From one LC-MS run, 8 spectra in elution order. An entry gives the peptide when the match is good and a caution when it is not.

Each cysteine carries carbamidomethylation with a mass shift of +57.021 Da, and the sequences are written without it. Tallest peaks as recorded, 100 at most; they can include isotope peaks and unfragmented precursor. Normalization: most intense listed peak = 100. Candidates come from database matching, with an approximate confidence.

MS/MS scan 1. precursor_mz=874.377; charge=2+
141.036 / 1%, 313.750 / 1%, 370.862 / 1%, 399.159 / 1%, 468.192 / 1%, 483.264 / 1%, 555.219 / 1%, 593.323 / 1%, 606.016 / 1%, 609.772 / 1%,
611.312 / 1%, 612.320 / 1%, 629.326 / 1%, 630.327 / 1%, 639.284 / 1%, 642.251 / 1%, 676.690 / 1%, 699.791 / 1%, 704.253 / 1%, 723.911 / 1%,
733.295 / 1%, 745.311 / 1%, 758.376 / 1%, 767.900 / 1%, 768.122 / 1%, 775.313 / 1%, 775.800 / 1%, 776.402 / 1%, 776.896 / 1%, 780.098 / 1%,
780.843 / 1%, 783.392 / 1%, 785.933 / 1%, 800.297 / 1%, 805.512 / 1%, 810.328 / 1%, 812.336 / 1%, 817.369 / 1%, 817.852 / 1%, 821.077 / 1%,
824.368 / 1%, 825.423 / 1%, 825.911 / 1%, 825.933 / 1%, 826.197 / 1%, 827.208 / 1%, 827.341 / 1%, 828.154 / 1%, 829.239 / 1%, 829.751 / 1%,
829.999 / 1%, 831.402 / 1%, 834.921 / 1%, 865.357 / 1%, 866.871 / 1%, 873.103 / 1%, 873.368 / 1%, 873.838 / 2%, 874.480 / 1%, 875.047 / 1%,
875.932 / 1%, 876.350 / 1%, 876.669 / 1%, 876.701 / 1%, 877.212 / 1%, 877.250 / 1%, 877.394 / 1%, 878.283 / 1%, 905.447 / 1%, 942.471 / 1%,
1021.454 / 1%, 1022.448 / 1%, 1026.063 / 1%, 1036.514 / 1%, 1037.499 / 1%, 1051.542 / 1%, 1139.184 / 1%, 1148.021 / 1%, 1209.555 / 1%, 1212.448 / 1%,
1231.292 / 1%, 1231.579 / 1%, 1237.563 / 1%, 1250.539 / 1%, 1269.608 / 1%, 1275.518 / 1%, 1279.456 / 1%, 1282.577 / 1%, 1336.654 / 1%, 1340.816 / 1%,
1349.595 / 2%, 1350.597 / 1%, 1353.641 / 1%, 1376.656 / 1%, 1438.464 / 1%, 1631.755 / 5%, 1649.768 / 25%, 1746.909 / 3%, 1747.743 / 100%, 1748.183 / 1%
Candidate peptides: {"VVSQSQPGS[+79.9663]RSSS[+79.9663]PGK": 0.10, "VVSQSQPGSRSS[+79.9663]S[+79.9663]PGK": 0.10, "VVSQSQPGSRS[+79.9663]SS[+79.9663]PGK": 0.10, "VVSQS[+79.9663]QPGSRSSS[+79.9663]PGK": 0.05}
The peaks do not settle the modification site.
Identified fragments, taking the likeliest candidate: {"468.19": "y_4", "483.26": "b_5-18", "555.22": "y_5", "611.31": "b_6-18", "629.33": "b_6", "642.25": "y_6", "775.31": "y_14^2", "783.39": "b_8", "865.36": "parent-18^2", "1021.45": "y_10-98", "1349.60": "b_13-98", "1350.60": "b_13-98 isotope", "1747.74": "parent"}

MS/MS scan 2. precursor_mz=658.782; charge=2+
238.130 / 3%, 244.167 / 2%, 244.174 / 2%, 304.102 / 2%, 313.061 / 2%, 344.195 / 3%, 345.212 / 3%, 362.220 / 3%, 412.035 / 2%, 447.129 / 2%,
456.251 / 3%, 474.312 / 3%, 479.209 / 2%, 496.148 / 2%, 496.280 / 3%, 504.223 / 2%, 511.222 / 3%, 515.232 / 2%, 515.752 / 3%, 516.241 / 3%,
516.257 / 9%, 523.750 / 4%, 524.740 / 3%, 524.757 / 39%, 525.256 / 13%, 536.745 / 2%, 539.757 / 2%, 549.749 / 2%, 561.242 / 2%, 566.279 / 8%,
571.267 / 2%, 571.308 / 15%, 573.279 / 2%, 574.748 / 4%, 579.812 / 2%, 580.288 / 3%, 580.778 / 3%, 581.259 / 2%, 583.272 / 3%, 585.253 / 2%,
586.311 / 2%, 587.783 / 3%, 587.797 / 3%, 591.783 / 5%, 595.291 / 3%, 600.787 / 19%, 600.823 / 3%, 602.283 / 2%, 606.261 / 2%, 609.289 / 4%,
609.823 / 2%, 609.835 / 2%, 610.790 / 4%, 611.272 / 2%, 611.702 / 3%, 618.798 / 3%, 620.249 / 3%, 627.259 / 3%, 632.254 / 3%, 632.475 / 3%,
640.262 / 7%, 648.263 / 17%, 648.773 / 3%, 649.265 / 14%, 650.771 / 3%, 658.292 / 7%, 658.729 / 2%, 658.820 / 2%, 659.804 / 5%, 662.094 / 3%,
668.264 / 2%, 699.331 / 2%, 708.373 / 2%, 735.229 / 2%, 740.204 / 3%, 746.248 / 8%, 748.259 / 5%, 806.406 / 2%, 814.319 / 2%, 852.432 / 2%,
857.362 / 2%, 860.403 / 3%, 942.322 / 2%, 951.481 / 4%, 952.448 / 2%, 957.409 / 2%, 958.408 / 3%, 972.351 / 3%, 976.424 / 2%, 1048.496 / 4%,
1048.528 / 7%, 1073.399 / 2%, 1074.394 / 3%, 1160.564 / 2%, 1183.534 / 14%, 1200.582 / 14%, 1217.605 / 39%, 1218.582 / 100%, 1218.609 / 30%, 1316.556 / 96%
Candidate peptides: {"ST[+79.9663]PENHPETPK": 0.90, "S[+79.9663]TPENHPETPK": 0.10}
The peaks do not settle the modification site.
Identified fragments, taking the likeliest candidate: {"244.17": "y_2", "345.21": "y_3", "456.25": "y_4-18", "511.22": "b_5-98", "515.75": "y_9-18^2", "516.24": "y_9-17^2", "524.76": "y_9^2", "525.26": "y_9^2 isotope", "536.75": "b_10-98^2", "566.28": "y_10-98^2", "571.31": "y_5", "606.26": "y_10-18^2", "648.26": "b_6-98", "649.27": "b_6-98 isotope", "708.37": "y_6", "746.25": "b_6", "972.35": "b_8", "1048.50": "y_9", "1073.40": "b_9", "1316.56": "parent"}

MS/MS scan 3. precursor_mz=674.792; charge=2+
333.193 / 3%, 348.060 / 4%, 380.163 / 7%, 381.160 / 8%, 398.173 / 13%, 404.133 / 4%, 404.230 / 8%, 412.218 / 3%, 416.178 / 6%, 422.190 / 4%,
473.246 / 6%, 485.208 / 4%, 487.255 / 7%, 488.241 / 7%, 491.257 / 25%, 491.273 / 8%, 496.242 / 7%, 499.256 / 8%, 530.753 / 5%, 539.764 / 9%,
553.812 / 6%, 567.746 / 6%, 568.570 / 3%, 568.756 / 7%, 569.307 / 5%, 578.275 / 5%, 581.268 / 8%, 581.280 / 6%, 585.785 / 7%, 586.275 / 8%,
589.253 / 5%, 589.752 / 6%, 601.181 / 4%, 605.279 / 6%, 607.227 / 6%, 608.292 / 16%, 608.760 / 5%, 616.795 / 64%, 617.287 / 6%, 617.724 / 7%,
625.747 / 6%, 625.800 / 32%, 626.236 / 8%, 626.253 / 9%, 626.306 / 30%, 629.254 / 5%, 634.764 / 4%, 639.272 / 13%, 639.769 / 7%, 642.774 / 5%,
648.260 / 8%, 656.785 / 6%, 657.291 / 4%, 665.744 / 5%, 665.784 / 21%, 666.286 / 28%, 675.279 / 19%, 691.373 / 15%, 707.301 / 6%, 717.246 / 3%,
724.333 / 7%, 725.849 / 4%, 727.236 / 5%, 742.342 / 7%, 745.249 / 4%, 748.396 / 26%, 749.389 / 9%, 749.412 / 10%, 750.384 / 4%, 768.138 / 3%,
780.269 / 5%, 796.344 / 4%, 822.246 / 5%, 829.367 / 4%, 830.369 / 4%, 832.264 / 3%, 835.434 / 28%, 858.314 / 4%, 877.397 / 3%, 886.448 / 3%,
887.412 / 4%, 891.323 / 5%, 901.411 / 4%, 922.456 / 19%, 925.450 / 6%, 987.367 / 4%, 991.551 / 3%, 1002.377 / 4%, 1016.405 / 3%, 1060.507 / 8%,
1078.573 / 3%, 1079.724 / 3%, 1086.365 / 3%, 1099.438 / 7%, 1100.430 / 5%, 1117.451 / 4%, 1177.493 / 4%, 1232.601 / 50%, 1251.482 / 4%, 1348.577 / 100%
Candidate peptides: {"ATSS[+79.9663]SSGSLSATGR": 0.85, "ATS[+79.9663]SSSGSLSATGR": 0.10}
The peaks do not settle the modification site.
Identified fragments, taking the likeliest candidate: {"333.19": "y_3", "404.23": "y_4", "416.18": "b_5-98", "473.25": "y_5-18", "491.26": "y_5", "496.24": "y_11-98^2", "539.76": "y_12-98^2", "601.18": "b_6", "625.80": "parent-98^2", "626.31": "parent-98^2 isotope", "639.27": "y_13^2", "639.77": "y_13^2 isotope", "665.78": "parent-18^2", "666.29": "parent-17^2", "691.37": "y_7", "717.25": "a_8", "727.24": "b_8-18", "745.25": "b_8", "748.40": "y_8", "835.43": "y_9", "858.31": "b_9", "922.46": "y_10", "1016.41": "b_11", "1099.44": "b_12-18", "1117.45": "b_12", "1348.58": "parent"}

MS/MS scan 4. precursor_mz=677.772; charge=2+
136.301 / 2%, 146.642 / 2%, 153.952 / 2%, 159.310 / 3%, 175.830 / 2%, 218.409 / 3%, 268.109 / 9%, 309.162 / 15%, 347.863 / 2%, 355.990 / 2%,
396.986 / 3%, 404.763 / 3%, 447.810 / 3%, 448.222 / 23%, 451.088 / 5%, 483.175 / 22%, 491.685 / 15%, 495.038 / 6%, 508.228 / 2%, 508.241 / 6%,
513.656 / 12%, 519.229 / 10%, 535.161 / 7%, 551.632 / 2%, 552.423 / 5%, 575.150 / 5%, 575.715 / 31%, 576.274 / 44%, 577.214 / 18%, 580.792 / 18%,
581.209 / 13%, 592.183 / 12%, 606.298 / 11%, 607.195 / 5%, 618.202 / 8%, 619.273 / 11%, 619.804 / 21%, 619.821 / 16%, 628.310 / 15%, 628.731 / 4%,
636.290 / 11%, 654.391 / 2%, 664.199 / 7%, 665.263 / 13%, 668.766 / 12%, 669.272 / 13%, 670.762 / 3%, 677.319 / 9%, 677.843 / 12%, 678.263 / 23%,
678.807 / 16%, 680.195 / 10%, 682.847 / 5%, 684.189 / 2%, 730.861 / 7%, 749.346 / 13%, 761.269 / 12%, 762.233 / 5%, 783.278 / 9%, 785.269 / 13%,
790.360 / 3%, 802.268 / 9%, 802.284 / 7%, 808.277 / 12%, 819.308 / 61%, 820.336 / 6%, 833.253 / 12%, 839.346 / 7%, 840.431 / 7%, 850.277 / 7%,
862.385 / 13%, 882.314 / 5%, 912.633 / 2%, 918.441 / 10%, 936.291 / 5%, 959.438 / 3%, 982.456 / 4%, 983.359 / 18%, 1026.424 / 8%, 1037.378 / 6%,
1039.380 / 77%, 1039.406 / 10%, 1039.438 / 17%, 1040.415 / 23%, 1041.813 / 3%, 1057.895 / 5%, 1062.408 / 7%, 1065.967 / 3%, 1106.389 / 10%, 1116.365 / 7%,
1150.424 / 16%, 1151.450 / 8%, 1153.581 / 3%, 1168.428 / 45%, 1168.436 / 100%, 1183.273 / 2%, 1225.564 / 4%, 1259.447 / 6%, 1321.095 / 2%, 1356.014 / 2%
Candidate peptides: {"SVEGYY[+79.9663]QESGR": 0.99}
Identified fragments: {"448.22": "y_4", "483.18": "y_7-17^2", "491.69": "y_7^2", "535.16": "internal YY[+79.9663]Q", "575.72": "y_9-18^2", "576.27": "y_5", "592.18": "internal GYY[+79.9663]Q", "664.20": "internal YY[+79.9663]QE", "668.77": "parent-18^2", "669.27": "parent-18^2 isotope", "761.27": "b_6-18", "802.28": "y_6-17", "819.31": "y_6", "1039.38": "y_8", "1106.39": "b_9-17", "1150.42": "y_9-18", "1168.43": "y_9"}

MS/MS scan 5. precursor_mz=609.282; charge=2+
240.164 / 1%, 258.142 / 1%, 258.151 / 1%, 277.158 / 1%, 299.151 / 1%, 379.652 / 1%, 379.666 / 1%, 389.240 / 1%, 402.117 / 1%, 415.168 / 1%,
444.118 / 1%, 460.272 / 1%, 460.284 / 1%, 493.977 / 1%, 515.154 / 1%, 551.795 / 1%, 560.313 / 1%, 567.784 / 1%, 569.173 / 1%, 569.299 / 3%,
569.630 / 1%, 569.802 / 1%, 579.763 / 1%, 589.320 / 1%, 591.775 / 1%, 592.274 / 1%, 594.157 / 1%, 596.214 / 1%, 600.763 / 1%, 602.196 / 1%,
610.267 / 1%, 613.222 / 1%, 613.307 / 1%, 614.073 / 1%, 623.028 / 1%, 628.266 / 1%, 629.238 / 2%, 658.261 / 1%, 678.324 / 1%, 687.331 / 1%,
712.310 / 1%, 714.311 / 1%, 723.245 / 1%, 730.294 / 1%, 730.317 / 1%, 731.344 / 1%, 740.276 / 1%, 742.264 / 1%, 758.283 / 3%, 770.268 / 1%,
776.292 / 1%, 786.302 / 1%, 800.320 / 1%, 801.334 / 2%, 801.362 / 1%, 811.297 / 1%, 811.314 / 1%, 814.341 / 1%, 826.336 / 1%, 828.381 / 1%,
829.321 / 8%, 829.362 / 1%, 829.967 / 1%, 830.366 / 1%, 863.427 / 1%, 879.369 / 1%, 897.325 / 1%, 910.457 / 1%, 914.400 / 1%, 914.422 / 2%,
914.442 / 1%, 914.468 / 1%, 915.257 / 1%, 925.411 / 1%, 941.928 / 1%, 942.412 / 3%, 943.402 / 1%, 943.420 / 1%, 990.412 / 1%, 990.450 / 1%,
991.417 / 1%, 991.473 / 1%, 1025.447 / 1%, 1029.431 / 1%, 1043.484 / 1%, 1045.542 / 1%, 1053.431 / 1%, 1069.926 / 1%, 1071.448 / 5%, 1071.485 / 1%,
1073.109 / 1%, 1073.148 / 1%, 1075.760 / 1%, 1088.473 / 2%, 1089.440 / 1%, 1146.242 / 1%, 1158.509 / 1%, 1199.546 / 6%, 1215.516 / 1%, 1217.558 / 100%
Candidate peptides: {"RASAY[+79.9663]EALEK": 0.95}
Identified fragments: {"258.14": "y_2-18", "379.65": "b_6^2", "389.24": "y_3", "415.17": "b_7^2", "460.28": "y_4", "589.32": "y_5", "600.76": "parent-17^2", "629.24": "b_5", "730.29": "a_6", "740.28": "b_6-18", "758.28": "b_6", "811.31": "b_7-18", "814.34": "y_6-18", "829.32": "b_7", "942.41": "b_8", "943.42": "b_8 isotope", "990.41": "y_8", "991.42": "y_8 isotope", "1053.43": "b_9-18", "1071.45": "b_9", "1217.56": "parent"}

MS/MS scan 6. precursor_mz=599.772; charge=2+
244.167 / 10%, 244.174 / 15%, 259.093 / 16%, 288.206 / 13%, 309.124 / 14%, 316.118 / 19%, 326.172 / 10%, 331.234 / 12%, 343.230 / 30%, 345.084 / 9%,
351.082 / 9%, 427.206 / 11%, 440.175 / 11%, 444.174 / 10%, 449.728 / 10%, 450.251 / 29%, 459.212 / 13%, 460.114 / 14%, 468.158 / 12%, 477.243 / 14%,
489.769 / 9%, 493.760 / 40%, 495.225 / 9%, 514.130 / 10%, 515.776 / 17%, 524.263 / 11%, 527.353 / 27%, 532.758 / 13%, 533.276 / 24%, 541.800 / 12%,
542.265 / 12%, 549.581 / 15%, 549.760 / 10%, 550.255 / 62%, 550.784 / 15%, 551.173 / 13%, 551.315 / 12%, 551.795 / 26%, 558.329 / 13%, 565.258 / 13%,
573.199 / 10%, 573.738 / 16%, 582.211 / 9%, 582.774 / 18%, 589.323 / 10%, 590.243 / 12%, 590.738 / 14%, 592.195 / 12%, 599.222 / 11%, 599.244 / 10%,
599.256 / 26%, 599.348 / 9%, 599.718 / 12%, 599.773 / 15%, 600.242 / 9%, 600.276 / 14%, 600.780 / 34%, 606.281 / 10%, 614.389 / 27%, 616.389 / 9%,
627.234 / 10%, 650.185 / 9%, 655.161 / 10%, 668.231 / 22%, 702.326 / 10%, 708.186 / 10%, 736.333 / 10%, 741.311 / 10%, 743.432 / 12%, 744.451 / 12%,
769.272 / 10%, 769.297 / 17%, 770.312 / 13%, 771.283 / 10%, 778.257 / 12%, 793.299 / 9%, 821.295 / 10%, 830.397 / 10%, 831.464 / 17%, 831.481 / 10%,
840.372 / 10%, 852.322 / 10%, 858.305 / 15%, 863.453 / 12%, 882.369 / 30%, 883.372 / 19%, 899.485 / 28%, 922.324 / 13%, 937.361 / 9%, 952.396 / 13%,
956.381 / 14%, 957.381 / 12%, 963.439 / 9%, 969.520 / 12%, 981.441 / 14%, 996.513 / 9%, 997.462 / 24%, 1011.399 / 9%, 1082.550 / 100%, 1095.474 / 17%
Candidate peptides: {"NSS[+79.9663]SESAIVPK": 0.80, "NSSS[+79.9663]ESAIVPK": 0.10, "NS[+79.9663]SSESAIVPK": 0.05}
The peaks do not settle the modification site.
Identified fragments, taking the likeliest candidate: {"244.17": "y_2", "343.23": "y_3", "450.25": "y_9-98^2", "493.76": "y_10-98^2", "527.35": "y_5", "550.78": "parent-98^2", "599.77": "parent^2", "600.28": "parent^2 isotope", "614.39": "y_6", "655.16": "b_6-17", "743.43": "y_7", "899.49": "y_9-98", "937.36": "b_9-18", "997.46": "y_9"}

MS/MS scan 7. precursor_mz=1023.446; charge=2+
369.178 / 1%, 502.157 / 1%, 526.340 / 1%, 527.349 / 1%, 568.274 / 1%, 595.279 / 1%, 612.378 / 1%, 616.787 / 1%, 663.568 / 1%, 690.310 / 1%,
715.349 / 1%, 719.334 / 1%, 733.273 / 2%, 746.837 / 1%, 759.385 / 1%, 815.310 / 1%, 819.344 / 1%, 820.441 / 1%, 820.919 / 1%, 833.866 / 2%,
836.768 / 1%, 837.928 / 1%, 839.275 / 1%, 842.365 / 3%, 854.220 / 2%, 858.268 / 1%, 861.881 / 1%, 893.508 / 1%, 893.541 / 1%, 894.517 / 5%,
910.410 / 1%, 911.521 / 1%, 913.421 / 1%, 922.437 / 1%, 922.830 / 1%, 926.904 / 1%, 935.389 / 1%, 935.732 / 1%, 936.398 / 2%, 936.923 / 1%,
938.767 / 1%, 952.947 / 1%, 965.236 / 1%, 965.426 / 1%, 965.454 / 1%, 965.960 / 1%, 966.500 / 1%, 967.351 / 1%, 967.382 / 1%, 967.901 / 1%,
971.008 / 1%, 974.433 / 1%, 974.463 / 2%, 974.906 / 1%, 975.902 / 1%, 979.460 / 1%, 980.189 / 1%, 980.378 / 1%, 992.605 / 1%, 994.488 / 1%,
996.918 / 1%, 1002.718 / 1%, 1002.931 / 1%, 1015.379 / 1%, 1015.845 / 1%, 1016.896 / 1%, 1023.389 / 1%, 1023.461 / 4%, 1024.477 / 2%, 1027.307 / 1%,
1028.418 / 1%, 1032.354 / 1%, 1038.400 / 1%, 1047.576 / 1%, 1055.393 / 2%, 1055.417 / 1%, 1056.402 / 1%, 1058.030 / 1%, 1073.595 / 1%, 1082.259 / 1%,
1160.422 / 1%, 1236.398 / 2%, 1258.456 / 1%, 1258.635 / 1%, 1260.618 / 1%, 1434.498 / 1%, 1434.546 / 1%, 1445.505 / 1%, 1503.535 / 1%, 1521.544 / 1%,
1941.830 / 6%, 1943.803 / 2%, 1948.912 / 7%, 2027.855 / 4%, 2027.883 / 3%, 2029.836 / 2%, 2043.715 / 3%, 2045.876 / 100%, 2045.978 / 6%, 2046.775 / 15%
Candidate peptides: {"KPVTVSPTT[+79.9663]PTS[+79.9663]PTEGEAS": 0.25, "KPVTVS[+79.9663]PTTPTS[+79.9663]PTEGEAS": 0.20}
The peaks do not settle the modification site.
Identified fragments, taking the likeliest candidate: {"612.38": "b_6", "833.87": "b_15-17^2", "839.28": "y_8-18", "842.37": "b_15^2", "861.88": "b_16-18^2", "893.51": "b_9-98", "926.90": "b_17-17^2", "935.39": "b_17^2", "974.46": "parent-98^2", "1055.39": "y_10", "1056.40": "y_10 isotope", "1236.40": "y_11", "1434.50": "y_13", "1503.54": "y_14-18", "1521.54": "y_14", "2045.88": "parent"}

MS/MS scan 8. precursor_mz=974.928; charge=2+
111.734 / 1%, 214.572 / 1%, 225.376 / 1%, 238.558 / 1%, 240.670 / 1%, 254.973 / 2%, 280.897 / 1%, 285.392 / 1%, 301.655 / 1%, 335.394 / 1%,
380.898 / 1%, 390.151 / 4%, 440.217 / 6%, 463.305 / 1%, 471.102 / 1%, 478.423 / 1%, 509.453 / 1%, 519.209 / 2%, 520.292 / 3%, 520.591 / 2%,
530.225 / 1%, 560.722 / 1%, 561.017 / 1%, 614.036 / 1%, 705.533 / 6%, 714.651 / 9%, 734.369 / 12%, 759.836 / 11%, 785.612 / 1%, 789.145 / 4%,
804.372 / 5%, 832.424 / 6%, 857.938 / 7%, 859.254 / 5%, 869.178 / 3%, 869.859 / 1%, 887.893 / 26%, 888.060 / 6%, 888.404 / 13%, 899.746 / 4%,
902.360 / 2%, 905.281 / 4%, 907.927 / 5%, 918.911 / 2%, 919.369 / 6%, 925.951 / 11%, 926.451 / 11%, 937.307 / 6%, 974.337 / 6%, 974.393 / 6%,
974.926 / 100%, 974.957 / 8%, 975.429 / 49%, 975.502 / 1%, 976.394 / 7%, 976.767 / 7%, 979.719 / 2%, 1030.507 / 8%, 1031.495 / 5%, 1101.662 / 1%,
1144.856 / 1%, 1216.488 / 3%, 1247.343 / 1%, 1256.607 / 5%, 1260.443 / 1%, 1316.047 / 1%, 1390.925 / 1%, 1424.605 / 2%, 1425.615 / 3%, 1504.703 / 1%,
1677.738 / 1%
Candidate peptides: {"SSPPASS[+79.9663]PQPEAPTSSWR": 0.65, "SSPPAS[+79.9663]SPQPEAPTSSWR": 0.25}
The peaks do not settle the modification site.
Identified fragments, taking the likeliest candidate: {"440.22": "b_5", "887.89": "y_16^2", "919.37": "b_9", "925.95": "parent-98^2", "926.45": "parent-98^2 isotope", "974.93": "parent^2", "975.43": "parent^2 isotope", "1030.51": "y_9", "1216.49": "b_12", "1677.74": "y_15"}

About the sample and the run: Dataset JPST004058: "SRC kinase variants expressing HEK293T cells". Sampled organism(s): Homo sapiens. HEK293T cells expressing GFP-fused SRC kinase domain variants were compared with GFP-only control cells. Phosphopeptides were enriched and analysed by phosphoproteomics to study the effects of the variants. Recorded for this sample: strain: HEK293T; material: cell lysate; extract: TiO2 phosphopeptide enrichment. Proteins were cut into peptides with trypsin.